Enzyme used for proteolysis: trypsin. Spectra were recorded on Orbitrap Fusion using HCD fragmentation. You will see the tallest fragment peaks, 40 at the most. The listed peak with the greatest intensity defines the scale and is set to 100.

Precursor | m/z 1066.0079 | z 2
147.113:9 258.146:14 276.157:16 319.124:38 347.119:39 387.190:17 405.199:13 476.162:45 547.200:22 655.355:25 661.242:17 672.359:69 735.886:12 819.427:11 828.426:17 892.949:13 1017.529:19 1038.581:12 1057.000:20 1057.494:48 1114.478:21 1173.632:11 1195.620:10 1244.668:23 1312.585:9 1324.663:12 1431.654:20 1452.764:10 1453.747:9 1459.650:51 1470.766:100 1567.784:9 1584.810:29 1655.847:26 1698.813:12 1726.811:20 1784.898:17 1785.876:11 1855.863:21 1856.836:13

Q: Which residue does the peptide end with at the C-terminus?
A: Lysine, written K.

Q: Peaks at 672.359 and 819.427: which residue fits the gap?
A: Gap: 147.068 | Match: phenylalanine (F) | Residue mass: 147.068

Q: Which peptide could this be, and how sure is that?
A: C[Carbamidomethyl]WEANPEARPTFPGIEEK - 99%

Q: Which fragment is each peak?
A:
- y1, 147.113
- y2, 276.157
- y3, 405.199
- y6, 672.359
- y7, 819.427
- y9, 1017.529
- y10, 1173.632
- y11, 1244.668
- y13, 1470.766
- y13²⁺, 735.886
- y14, 1584.810
- y15, 1655.847
- y15²⁺, 828.426
- y16, 1784.898
- y16²⁺, 892.949
- b2, 347.119
- b3, 476.162
- b4, 547.200
- b5, 661.242
- b9, 1114.478
- b11, 1312.585
- b12, 1459.650
- b15, 1726.811
- b16, 1855.863
- y2-H2O, 258.146
- y3-H2O, 387.190
- y13-H2O, 1452.764
- y13-NH3, 1453.747
- y14-NH3, 1567.784
- a2, 319.124
- a12, 1431.654
- a15, 1698.813
- parent-H2O²⁺, 1057.000
- parent-NH3²⁺, 1057.494

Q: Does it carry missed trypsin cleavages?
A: No site was missed.

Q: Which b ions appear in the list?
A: b2, b3, b4, b5, b9, b11, b12, b15 and b16.

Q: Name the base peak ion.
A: The ion y13 accounts for m/z 1470.766: the last 13 residues (PEARPTFPGIEEK), charge 1+.

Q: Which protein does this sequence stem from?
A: Receptor-interacting serine/threonine-protein kinase 1 (RIPK1, Q13546), residues 267 to 284.